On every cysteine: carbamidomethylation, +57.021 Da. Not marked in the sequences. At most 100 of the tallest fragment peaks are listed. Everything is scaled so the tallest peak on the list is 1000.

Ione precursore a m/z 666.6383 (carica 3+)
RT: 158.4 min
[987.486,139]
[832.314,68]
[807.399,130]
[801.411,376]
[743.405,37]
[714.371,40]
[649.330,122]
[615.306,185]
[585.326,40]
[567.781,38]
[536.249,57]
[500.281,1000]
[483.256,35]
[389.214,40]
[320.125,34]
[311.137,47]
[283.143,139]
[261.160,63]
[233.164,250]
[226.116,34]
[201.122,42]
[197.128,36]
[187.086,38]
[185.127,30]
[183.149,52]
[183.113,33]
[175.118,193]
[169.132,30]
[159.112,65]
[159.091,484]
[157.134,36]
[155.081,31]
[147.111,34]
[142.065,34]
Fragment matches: y4 at 500.281; Imm-W at 159.091; y7 at 801.411; a2 at 233.164; y1 at 175.118; y5 at 615.306; y8 at 987.486; b2 at 261.160; int. YWSV at 536.249; y6 at 714.371; y4-NH3 at 483.256
Peptide: FLGWDDNYWSVDPLDR (90%)
PTMs: none
Intensity explained: 70%
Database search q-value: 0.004
Protein: Gelsolin (GSN, Q3SX14)
Observed mass: 1996.893 Da
Termini: one end was not made by the enzyme
Residues whose order the peaks leave open: F1-L2, G3-Y8, P13-D15

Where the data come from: The enzyme used for digestion was trypsin. Instrument used: Q Exactive Plus.